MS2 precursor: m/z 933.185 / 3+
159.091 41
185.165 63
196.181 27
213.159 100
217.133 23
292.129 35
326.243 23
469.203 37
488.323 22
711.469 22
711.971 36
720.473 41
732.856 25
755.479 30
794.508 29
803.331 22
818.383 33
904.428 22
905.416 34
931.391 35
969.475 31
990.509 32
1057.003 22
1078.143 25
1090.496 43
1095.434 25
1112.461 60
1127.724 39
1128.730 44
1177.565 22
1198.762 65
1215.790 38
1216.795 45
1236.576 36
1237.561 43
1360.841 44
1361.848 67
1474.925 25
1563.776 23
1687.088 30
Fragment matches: y9 (1112.461) | b2 +VI (213.159) | b3 +L (326.243) | b11 (1127.724) | b12 +A (1198.762) | b14 2+ +KL (720.473) | y2-H2O (292.129) | y9-NH3 (1095.434) | b14-H2O 2+ (711.469) | a2 (185.165) | PENQ internal (469.203) | KLFV internal (488.323) | b14-H2O 2+ M+1 (711.971) | b11 M+1 (1128.730)
Ranked matches:
1) VILPIRPAAPVAKLFVPENQYGNQY - probable, 90%
Modified residues: none
Formula: C132H205N33O34
Theoretical neutral mass: 2796.5327 Da
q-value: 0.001
Source protein: Chorion protein S19 (Cp19, P07186)
Location: 137-161
Taxon: Drosophila melanogaster
Peptide ends: one end was not made by the enzyme
Residues the ladder does not order: V1-I2, P4-V11, K13-L14, F15-V16, P17-Y25

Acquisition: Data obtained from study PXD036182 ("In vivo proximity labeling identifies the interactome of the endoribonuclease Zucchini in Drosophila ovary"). Material from Drosophila melanogaster was analysed. Digestion protease: trypsin. Mass spectrometer Orbitrap Eclipse, fragmentation HCD.